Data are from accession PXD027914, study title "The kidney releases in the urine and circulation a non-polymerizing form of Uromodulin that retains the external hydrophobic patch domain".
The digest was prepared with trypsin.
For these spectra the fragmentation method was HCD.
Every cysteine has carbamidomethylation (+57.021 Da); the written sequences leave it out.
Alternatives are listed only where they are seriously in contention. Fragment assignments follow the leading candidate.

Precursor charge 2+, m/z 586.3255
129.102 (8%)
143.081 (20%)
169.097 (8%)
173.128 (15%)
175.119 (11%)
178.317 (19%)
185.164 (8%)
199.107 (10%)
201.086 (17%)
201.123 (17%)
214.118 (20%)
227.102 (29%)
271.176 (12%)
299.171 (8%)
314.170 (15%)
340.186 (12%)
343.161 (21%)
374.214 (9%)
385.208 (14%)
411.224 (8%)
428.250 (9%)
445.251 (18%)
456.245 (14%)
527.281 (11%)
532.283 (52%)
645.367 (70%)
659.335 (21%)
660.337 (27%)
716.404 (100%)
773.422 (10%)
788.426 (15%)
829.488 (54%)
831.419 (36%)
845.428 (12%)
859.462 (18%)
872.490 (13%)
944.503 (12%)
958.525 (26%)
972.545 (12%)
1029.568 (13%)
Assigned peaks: 143.081 b2, 173.128 internal LS-28, 175.119 y1, 201.086 internal AE, 201.123 internal LS, 214.118 b3, 314.170 internal AEL, 343.161 b4, 374.214 y3, 385.208 internal AAEL, 428.250 a5, 445.251 y4, 456.245 b5, 527.281 b6, 532.283 y5, 645.367 y6, 716.404 y7, 829.488 y8, 958.525 y9, 1029.568 y10
Peptide call: AAAELALSAAQR
Assignment confidence: 99%
Mods: none
Molecular formula: C49H86N16O17
Monoisotopic mass: 1170.6357 Da
Share of listed intensity explained: 64%
Backbone bonds with an ion: 9 of 11
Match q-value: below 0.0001